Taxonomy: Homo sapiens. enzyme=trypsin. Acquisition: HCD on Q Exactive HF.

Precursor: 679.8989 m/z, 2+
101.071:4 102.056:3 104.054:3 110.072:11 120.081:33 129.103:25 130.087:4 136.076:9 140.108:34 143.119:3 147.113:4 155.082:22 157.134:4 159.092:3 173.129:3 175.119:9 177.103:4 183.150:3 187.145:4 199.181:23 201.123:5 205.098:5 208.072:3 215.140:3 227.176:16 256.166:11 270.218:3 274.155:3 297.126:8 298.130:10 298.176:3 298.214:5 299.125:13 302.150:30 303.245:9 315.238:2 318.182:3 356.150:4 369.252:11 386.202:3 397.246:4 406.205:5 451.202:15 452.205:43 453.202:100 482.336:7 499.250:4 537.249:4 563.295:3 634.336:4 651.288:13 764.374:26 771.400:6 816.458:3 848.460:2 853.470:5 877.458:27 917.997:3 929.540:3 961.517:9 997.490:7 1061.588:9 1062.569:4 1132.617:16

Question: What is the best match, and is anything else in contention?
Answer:
  LLAK(prop)ILNMSSGR (90%)

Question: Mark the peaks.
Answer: imm. M = 104.054 | y1 = 175.119 | a2 = 199.181 | b2 = 227.176 | a3 = 270.218 | b3 = 298.214 | y3-NH3 = 302.150 | internal LAK(prop) = 369.252 | y4 = 406.205 | b4 = 482.336 | y5 = 537.249 | y6 = 651.288 | y7 = 764.374 | y8 = 877.458 | y9 = 1061.588 | y10 = 1132.617

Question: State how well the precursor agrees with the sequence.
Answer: The m/z calculates to 679.8949, so the error is +6.0 ppm.

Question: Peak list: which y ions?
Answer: y1, y4, y5, y6, y7, y8, y9 and y10.

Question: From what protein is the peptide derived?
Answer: 3-hydroxyisobutyrate dehydrogenase, mitochondrial (HIBADH, P31937), residues 239 to 250.

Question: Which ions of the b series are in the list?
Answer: b2, b3 and b4.